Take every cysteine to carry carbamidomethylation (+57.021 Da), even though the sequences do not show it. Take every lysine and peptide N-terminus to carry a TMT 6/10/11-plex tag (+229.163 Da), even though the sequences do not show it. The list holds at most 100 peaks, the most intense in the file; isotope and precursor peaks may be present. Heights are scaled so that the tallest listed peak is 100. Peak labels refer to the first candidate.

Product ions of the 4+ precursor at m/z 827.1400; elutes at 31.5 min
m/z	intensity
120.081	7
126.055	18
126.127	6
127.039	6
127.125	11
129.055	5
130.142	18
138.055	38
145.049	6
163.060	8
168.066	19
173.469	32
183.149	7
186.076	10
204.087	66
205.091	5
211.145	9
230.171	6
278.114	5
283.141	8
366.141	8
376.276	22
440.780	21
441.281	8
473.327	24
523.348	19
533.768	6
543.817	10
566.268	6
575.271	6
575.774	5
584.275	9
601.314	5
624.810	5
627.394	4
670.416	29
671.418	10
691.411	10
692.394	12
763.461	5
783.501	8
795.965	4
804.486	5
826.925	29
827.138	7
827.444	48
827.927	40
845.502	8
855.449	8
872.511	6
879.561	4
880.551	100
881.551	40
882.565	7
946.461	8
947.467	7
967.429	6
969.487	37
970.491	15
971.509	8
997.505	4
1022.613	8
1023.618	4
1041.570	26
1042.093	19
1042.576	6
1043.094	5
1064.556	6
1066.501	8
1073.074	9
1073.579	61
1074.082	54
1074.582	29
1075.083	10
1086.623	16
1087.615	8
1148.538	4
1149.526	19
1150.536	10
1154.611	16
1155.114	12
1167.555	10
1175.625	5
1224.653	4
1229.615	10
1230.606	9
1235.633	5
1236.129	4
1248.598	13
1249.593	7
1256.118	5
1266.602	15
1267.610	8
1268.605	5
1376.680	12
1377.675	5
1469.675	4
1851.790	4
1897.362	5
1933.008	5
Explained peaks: {"376.276": "y1", "523.348": "y2", "670.416": "y3", "783.501": "y4", "880.551": "y5", "440.780": "y5²⁺", "946.461": "b7-H2O", "138.055": "HexNAc fragment", "168.066": "HexNAc-2H2O", "186.076": "HexNAc-H2O", "204.087": "HexNAc", "366.141": "HexHexNAc", "1073.579": "Y1²⁺", "183.149": "int. PL-CO", "211.145": "int. PL", "120.081": "F immonium", "230.171": "tag ion", "126.127": "reporter ion", "127.125": "reporter ion", "130.142": "reporter ion", "205.091": "HexNAc+i", "441.281": "y5²⁺+i", "671.418": "y3+i", "881.551": "y5+i", "947.467": "b7-H2O+i", "1074.082": "Y1²⁺+i", "1074.582": "Y1²⁺+2i", "1075.083": "Y1²⁺+3i"}
Hits:
1. ANDSM(ox)VTVPLFFK with an N-glycan of about 1362 Da, composition not settled (confidence 90%)
Precursor neutral mass: 3304.531 Da

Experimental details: Source organism: Chlamydomonas reinhardtii. Peptides were generated by digestion with trypsin. Fragment spectra were generated by HCD and measured on Orbitrap Fusion.